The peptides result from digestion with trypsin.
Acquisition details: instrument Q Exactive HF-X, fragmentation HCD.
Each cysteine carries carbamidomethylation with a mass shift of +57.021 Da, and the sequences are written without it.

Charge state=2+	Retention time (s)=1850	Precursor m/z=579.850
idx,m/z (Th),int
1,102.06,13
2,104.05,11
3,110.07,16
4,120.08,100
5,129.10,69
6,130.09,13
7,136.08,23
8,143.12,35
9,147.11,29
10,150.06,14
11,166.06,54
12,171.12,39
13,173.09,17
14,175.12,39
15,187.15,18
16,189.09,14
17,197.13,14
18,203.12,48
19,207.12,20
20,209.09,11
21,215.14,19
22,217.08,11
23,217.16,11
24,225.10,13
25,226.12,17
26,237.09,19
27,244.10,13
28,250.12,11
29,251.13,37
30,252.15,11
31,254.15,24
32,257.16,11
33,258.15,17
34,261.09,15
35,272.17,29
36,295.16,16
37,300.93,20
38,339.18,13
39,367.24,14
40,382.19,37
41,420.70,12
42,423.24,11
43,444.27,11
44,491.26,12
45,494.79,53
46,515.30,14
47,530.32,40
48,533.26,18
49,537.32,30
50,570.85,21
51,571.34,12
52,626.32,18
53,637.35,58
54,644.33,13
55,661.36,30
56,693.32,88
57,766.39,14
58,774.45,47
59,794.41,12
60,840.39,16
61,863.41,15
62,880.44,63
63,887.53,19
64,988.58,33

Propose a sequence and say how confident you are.
1. VATILKEEQK, probability 99%

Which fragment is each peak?
129.10 y1-H2O
494.79 y8 2+
774.45 y6
530.32 y9 2+
171.12 b2
143.12 a2
988.58 y8
661.36 y5
272.17 b3
147.11 y1
254.15 b3-H2O
570.85 precursor-H2O 2+
887.53 y7
533.26 y4
258.15 y2-NH3
367.24 b4-H2O
644.33 y5-NH3
130.09 y1-NH3
102.06 immonium E
571.34 precursor-NH3 2+
257.16 y2-H2O
444.27 y7 2+

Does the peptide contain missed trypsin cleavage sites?
1 in total, after K6.

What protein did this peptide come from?
Bifunctional metallophosphatase/5'-nucleotidase (RAK27_07115, A0AAW9K0N5, Carnobacterium maltaromaticum), residues 34 to 43.